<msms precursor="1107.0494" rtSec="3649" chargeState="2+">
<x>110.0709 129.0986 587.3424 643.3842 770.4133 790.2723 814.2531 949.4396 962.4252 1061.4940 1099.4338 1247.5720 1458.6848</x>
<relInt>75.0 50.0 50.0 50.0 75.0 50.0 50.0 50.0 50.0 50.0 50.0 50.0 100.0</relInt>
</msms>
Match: ITITDPNPNWVMEDMPIAR
Posterior probability: 90%
PTMs: none; Chemical formula: C97H153N25O30S2; Calculated mass: 2212.0657 Da; Error: +8.4 ppm; Share of listed intensity explained: 40%; Observed mass: 2212.084 Da
Marked peaks: y8 962.4252 | y9 1061.4940 | y10 1247.5720 | y12 1458.6848 | b9-NH3 949.4396

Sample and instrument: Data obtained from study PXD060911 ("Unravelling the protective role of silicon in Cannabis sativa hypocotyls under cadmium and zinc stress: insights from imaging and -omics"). The specimen is from Cannabis sativa. Conditions of this sample: material: hypocotyl; treatment: cadmium + silicon. Protein digestion was performed with trypsin. Instrument: TripleTOF 6600; fragmentation: CID.